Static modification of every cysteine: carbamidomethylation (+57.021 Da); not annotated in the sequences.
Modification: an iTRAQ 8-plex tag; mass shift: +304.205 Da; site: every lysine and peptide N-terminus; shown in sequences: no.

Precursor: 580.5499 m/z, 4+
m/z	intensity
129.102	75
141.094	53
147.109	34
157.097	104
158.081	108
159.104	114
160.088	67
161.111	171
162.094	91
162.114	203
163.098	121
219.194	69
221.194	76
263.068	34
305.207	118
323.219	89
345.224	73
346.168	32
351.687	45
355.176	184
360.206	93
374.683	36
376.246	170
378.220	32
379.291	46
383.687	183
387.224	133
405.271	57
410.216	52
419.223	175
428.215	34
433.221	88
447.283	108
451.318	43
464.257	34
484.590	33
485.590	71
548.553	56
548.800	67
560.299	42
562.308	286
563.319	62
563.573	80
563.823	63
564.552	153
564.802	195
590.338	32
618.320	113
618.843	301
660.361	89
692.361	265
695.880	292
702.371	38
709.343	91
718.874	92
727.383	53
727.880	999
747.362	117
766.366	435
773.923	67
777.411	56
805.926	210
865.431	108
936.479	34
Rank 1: AADM[Oxidation]GVAM[Oxidation]GKEGTDVAR [very high]
Elemental formula: C81[13C]14H163N27[15N]2O33S2; Monoisotopic mass: 2318.1820 Da; Precursor error: -5.0 ppm; Explained intensity: 60%; From protein: Cation-transporting P-type ATPase N-terminal domain-containing protein (PHATRDRAFT_23629, B7GCD8); Position in protein: 689-705; Observed mass: 2318.170 Da; Order not fixed by the main ion series: G12-D14, V15-R17
Fragment matches: y11 2+ (727.88), b5 (766.37), y9 2+ (618.84), y11-CH4SO 2+ (695.88), b3 (562.31), y10 2+ (692.36), y13 2+ (805.93), precursor-CH4SO 4+ M+1 (564.80), b1 (376.25), precursor-CH4SO 4+ (564.55), y7 (747.36), y6 (618.32), b2 (447.28), b6 (865.43), internal-GV (157.10), y11-H2O 2+ (718.87), b4 (709.34), y10-CH4SO 2+ (660.36), internal-GV-CO (129.10), y3 (345.22), y11 3+ (485.59), y13-CH4SO 2+ (773.92), y12 2+ (777.41), b5-CH4SO (702.37), internal-DM[Oxidation] (263.07), b7 (936.48), y8 2+ (590.34)

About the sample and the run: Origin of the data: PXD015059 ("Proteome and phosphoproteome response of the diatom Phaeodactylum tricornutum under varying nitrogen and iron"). Sample from Phaeodactylum tricornutum. Sample conditions: material: cells. Enzymatic digestion was performed using trypsin. Instrument used: LTQ Orbitrap Velos.